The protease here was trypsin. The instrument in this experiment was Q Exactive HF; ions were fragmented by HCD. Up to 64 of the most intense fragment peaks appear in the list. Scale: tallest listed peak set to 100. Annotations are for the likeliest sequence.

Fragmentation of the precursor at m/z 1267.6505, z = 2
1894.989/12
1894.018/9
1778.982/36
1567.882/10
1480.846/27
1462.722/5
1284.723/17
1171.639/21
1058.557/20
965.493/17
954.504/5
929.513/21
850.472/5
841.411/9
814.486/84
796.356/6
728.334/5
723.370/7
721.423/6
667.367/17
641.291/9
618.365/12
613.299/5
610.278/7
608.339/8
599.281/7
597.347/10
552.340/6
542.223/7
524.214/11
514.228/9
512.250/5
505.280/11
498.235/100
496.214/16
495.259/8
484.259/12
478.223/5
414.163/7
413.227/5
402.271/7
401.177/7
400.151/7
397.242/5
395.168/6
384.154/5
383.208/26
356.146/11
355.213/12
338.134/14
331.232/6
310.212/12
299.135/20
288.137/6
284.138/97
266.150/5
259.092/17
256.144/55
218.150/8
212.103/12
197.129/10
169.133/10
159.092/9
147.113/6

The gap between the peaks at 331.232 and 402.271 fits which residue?
Gap of 71.039 observed, consistent with residue mass 71.037 for alanine (A).

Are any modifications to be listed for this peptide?
The answer is no.

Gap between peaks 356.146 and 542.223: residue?
The spacing comes out at 186.077. That corresponds to tryptophan (W), residue mass 186.079.

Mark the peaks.
147.11 → y1 +K
218.15 → y2 +A
331.23 → y3 +L
402.27 → y4 +A
505.28 → y5 +C
618.37 → y6 +L
814.49 → y8 +PV
929.51 → y9 +D
1058.56 → y10 +E
1171.64 → y11 +L
1284.72 → y12 +L
1480.85 → y14 +PV
1567.88 → y15 +S
1778.98 → y17 +PN
259.09 → b2 +EE
356.15 → b3 +P
542.22 → b4 +W
641.29 → b5 +V
338.13 → b3-H2O
524.21 → b4-H2O
514.23 → a4
613.30 → a5
288.14 → internal LCA
299.14 → internal PNS
310.21 → internal PVL
383.21 → internal PWV
397.24 → internal SPVL
414.16 → internal DPNS
484.26 → internal PVLCA
495.26 → internal PNSPV
498.24 → internal PWVD
512.25 → internal EPWV
552.34 → internal PVLLE
597.35 → internal PVLCAL
608.34 → internal PNSPVL
667.37 → internal PVLLED
159.09 → imm(W)

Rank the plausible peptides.
EEPWVDPNSPVLLEDPVLCALAK
Conf.: 0.99

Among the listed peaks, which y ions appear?
y1, y2, y3, y4, y5, y6, y8, y9, y10, y11, y12, y14, y15 and y17.

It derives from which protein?
Aldo-keto reductase family 1 member C1 (AKR1C1, Q04828), residues 224 to 246; number of other genes with the same peptide: 1.

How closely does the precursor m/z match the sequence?
Referenced to the computed m/z of 1267.6460, the error is +3.6 ppm.